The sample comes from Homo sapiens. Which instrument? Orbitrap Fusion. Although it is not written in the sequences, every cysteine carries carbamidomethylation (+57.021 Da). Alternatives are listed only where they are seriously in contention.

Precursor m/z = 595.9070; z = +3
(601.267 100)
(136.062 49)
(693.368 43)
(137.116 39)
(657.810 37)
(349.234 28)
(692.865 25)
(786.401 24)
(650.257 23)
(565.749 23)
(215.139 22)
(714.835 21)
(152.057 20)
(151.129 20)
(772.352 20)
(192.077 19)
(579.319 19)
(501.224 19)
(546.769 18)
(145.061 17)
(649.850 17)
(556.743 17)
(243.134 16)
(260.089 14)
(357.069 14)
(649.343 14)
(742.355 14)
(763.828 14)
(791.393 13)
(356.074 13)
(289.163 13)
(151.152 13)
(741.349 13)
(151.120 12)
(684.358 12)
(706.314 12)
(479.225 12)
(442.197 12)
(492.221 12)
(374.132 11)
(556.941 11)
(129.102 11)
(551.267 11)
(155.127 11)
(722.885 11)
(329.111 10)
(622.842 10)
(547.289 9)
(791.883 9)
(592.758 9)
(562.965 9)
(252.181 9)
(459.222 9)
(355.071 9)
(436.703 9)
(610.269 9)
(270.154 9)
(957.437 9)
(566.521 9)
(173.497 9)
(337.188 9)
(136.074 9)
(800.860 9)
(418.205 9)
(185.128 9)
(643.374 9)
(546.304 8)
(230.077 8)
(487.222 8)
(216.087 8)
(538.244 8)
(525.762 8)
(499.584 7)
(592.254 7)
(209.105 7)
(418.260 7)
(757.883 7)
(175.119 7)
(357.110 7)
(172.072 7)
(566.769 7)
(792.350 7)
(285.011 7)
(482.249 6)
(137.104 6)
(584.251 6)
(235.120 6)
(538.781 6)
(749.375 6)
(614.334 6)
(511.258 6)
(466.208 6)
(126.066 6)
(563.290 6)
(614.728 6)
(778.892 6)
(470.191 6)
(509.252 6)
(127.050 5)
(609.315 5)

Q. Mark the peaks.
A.
  127.050 b2-H2O
  145.061 b2
  175.119 y1
  260.089 b3
  289.163 y2
  357.110 b4-NH3
  374.132 b4
  418.205 y3
  436.703 y7-H3PO4 2+
  459.222 a5
  470.191 b5-NH3
  487.222 b5
  501.224 y8-H3PO4 2+
  565.749 y9-H3PO4 2+
  601.267 y10-H3PO4 2+
  614.728 y9 2+
  650.257 y10 2+
  657.810 y11-H3PO4 2+
  714.835 y12-H3PO4 2+
  763.828 y12 2+
  772.352 y13-H3PO4 2+
  800.860 y14-H3PO4 2+

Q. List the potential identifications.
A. SGDNLAEENS(ph)RDENR, probability 0.99